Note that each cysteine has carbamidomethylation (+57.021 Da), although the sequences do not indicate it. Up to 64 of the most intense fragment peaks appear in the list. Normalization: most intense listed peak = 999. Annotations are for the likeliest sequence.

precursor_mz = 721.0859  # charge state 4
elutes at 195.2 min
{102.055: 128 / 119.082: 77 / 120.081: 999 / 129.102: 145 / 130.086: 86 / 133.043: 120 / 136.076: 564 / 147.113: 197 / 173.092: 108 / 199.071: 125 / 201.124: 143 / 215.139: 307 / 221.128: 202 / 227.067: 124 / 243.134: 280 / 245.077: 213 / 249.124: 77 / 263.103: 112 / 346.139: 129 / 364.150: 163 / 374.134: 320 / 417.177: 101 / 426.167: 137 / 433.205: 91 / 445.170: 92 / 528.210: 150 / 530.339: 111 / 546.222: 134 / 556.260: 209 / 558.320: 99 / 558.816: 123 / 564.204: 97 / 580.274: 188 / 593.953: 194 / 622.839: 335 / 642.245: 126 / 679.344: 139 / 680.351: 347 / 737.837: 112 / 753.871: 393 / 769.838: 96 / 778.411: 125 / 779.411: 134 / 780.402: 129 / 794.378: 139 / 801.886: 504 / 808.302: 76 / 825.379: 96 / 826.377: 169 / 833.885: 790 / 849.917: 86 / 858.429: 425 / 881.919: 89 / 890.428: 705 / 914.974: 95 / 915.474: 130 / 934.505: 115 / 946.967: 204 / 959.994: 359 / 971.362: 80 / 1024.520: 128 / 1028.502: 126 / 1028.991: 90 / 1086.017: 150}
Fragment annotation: 147.113: y(1) +K | 530.339: y(4) +LNR | 558.320: y(9)++ | 622.839: y(10)++ +E | 680.351: y(11)++ +D | 753.871: y(12)++ +M[Oxidation] | 833.885: y(13)++ +C | 556.260: y(13)+++ | 890.428: y(14)++ +L | 593.953: y(14)+++ | 946.967: y(15)++ +I | 1028.502: y(16)++ +Y | 1086.017: y(17)++ +D | 245.077: b(2) +ED | 129.102: y(1)-H2O | 130.086: y(1)-NH3 | 801.886: y(13)-CH4SO++ | 825.379: y(13)-NH3++ | 858.429: y(14)-CH4SO++ | 881.919: y(14)-NH3++ | 914.974: y(15)-CH4SO++ | 227.067: b(2)-H2O | 374.134: b(3)-H2O | 445.170: b(4)-H2O | 546.222: b(5)-H2O | 102.055: a(1) | 364.150: a(3) | 173.092: internal AT | 221.128: internal TF-CO | 249.124: internal TF | 263.103: internal DF | 426.167: internal FDY | 120.081: imm(F) | 133.043: imm(C(cam)) | 136.076: imm(Y) | 915.474: y(15)-CH4SO++ isotope
Putative peptide: EDFATFDYILCM[Oxidation]DESNLRDLNRK
P(correct): 0.99
Close rivals: -
Molecular formula: C123H189N33O43S2 | Intensity explained: 70% | Bonds covered: 12 of 22 | Residues the ladder does not order: E1-D2, F3-F6, S15-D19, L20-R22

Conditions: The sample derives from Homo sapiens. Sample details: material: colorectal tissue, microdissected cells (FFPE); clinical group: adenoma. The peptides result from digestion with trypsin. The method of fragmentation was HCD.